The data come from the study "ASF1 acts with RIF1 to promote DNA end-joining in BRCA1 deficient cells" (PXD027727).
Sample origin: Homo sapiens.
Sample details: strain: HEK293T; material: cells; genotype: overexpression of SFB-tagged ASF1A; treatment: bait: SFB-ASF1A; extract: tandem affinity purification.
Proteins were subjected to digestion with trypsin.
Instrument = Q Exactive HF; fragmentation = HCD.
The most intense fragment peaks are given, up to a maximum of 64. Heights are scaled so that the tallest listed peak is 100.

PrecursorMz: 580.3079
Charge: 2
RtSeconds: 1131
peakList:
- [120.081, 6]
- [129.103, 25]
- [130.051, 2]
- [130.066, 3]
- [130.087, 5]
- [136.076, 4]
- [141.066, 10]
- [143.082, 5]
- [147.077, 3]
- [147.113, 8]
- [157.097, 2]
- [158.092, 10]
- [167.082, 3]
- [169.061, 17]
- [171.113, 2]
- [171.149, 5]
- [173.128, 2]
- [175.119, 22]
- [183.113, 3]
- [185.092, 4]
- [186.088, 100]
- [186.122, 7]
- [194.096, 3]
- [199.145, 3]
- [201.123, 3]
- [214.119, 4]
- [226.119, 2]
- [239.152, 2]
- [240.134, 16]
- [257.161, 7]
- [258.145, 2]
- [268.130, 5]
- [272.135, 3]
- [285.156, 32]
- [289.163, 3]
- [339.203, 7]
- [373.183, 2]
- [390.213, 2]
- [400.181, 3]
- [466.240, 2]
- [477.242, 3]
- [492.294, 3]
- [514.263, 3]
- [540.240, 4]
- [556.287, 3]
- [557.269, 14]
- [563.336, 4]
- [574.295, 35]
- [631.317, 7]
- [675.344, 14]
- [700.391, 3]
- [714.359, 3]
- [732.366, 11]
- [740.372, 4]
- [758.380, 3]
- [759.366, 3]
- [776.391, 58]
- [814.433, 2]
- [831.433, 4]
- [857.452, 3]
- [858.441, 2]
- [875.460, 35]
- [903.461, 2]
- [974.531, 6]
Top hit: ANVVTTPSTNR [almost certain, 99%]
Mods: none | Formula: C47H82N16O18 | Monoisotopic mass: 1158.5993 Da | Error: +1.7 ppm | Explained intensity: 73% | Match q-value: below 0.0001 | Protein: Ankyrin repeat and KH domain-containing protein 1 (ANKHD1, Q8IWZ3) | Species: Homo sapiens | Measured neutral mass: 1158.601 Da
Peak annotations: 157.097 (PS-CO internal), 158.092 (a2), 167.082 (PS-H2O internal), 169.061 (b2-NH3), 171.149 (VV-CO internal), 173.128 (VT-CO internal), 175.119 (y1), 183.113 (VT-H2O internal), 185.092 (PS internal), 186.088 (b2), 186.122 (NV-CO internal), 199.145 (VV internal), 201.123 (VT internal), 214.119 (NV internal), 257.161 (a3), 268.130 (b3-NH3), 272.135 (y2-NH3), 285.156 (b3), 289.163 (y2), 373.183 (y3-NH3), 390.213 (y3), 400.181 (PSTN internal), 477.242 (y4), 556.287 (y5-H2O), 557.269 (y5-NH3), 574.295 (y5), 675.344 (y6), 758.380 (y7-H2O), 759.366 (y7-NH3), 776.391 (y7), 857.452 (y8-H2O), 858.441 (y8-NH3), 875.460 (y8), 974.531 (y9)